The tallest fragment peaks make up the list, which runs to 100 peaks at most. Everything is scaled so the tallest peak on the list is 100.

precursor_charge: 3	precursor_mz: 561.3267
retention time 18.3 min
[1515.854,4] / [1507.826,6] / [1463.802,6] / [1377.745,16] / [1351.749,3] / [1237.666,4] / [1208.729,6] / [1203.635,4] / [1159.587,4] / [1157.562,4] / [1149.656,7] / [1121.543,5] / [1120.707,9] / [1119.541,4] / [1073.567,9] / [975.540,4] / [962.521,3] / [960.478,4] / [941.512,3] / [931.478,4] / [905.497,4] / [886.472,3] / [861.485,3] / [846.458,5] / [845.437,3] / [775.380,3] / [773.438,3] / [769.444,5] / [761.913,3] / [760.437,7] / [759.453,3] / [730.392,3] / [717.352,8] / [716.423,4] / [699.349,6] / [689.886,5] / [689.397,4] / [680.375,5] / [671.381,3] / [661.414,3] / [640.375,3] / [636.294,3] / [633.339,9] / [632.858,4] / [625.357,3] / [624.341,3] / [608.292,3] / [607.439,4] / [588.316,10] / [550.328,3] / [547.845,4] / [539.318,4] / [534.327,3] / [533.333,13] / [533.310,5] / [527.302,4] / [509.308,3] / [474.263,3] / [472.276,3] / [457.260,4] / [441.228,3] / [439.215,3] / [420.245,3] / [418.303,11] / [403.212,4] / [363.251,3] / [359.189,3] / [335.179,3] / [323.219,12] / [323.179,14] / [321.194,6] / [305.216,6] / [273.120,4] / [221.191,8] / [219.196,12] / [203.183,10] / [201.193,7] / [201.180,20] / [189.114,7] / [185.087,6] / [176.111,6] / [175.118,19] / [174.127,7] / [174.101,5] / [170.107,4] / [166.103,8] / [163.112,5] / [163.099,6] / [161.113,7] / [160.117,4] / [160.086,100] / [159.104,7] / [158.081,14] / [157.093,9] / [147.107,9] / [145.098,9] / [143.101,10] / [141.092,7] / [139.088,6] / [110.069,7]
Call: [+304.2054]-LDK[+304.2054]ENAIDR [0.45]; else [+304.2054]-LDK[+304.2054]ENALDR [0.45]
Measured neutral mass: 1680.958 Da
Ion assignments for the leading candidate: 175.118 is y1; 273.120 is y2-NH3; 305.216 is cleaved tag; 359.189 is y6²⁺; 418.303 is b1; 474.263 is y4; 533.333 is b2; 539.318 is b4-NH3²⁺; 547.845 is b4²⁺; 588.316 is y5; 624.341 is y8-NH3²⁺; 632.858 is y8²⁺; 640.375 is b6²⁺; 699.349 is y6-H2O; 717.352 is y6; 1149.656 is y7; 1208.729 is b5

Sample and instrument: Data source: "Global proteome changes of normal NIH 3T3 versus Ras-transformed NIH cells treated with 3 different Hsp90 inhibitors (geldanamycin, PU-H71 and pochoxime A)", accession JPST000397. The biological source of the sample is Mus musculus. Cell pellets after 24 h inhibitor or DMSO treatment; tryptic digestion, iTRAQ 8-plex labelling, peptide fractionation, LC-MS/MS on TripleTOF 5600, quantification with ProteinPilot. Sample details: material: cultured fibroblast cells; time: 24 h treatment; medium: DMEM with 10% fetal bovine serum; mixed in run: normal NIH-3T3 and Ras-transformed NIH-3T3 cells treated with vehicle (DMSO), geldanamycin, PU-H71 or pochoxime A. Cleaved with trypsin. Instrument of acquisition: TripleTOF 5600.